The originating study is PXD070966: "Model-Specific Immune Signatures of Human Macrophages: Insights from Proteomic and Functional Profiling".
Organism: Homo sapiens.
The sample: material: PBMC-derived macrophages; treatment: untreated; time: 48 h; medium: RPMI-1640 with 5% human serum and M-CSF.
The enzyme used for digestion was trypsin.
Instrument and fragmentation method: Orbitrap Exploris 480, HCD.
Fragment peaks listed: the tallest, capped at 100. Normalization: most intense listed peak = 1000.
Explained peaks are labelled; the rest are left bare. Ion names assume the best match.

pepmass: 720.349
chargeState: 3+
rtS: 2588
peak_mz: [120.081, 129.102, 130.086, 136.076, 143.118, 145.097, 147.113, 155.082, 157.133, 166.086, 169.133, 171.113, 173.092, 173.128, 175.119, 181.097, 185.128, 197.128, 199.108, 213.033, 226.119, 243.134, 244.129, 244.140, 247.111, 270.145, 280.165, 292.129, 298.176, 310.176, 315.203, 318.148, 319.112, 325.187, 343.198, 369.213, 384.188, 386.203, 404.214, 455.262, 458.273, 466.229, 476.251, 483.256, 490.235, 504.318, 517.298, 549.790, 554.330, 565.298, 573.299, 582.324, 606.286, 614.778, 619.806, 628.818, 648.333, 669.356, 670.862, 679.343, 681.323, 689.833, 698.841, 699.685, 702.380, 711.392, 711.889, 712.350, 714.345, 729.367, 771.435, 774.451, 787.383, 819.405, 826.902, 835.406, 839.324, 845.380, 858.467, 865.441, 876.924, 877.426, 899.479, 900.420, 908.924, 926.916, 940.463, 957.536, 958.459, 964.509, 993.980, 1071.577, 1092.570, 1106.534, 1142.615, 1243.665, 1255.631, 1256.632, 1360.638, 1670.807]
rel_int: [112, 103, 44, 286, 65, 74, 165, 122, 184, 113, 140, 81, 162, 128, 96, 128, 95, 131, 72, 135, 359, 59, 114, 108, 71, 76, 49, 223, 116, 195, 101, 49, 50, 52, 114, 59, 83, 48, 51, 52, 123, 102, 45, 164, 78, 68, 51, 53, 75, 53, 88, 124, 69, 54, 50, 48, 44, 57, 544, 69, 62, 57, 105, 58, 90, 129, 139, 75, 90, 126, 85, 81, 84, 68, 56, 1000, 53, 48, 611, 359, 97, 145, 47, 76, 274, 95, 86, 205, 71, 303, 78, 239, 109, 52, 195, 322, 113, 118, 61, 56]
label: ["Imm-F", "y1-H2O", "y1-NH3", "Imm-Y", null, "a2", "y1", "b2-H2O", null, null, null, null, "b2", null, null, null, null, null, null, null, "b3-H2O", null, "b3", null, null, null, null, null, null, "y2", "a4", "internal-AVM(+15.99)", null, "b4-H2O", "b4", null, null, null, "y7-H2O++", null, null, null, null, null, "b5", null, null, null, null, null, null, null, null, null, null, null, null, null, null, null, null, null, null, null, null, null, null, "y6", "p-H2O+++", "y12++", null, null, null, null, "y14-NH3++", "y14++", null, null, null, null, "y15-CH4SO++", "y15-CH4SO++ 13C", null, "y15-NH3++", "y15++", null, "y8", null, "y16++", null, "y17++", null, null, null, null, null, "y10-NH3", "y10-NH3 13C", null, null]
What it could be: {"ATAVM(+15.99)PDGQFK(+57.02)DISLSDYK": "70%"}
Neutral mass: 2158.025 Da